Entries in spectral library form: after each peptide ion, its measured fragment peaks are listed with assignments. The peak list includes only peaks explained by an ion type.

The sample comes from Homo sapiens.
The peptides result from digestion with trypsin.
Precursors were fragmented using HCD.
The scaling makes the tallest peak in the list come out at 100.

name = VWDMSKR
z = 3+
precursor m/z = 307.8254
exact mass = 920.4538
| m/z | rel_int | Ion |
| :--- | :--- | :--- |
| 104.053 | 11 | imm M |
| 159.092 | 100 | imm W |
| 175.119 | 36 | y1 |
| 219.080 | 12 | int. MS |
| 258.161 | 6 | a2 |
| 261.147 | 10 | y4^2 |
| 302.113 | 11 | int. WD |
| 303.213 | 7 | y2 |
| 318.660 | 14 | y5^2 |
| 390.245 | 37 | y3 |
| 403.187 | 26 | y6-NH3^2 |
| 411.700 | 20 | y6^2 |
| 521.287 | 53 | y4 |
| 636.313 | 73 | y5 |
Probability: 99%

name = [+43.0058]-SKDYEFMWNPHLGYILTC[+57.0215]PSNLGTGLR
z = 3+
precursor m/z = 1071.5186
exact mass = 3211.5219
| m/z | rel_int | Ion |
| :--- | :--- | :--- |
| 136.076 | 14 | imm Y |
| 374.168 | 34 | b3 |
| 503.293 | 16 | y5 |
| 739.814 | 18 | b11^2 |
| 796.346 | 13 | b12^2 |
| 796.850 | 14 | b12^2 M+1 |
| 914.507 | 100 | y9 |
| 985.020 | 32 | y18^2 |
| 985.524 | 44 | y18^2 M+1 |
| 1042.040 | 16 | y19^2 |
| 1057.520 | 34 | y10-NH3 |
| 1065.844 | 17 | precursor-NH3^3 |
| 1074.533 | 42 | y10 |
| 1135.082 | 22 | y20^2 |
| 1175.585 | 60 | y11 |
| 1200.596 | 17 | y21^2 |
| 1244.494 | 13 | b9 |
| 1274.157 | 19 | y22^2 |
| 1288.666 | 50 | y12 |
| 1338.668 | 16 | y23^2 |
| 1339.159 | 30 | y23^2 M+1 |
| 1401.764 | 26 | y13 |
| 1477.691 | 13 | y25^2 |
| 1621.847 | 47 | y15 |
| 1734.893 | 14 | y16 |
Probability: 99%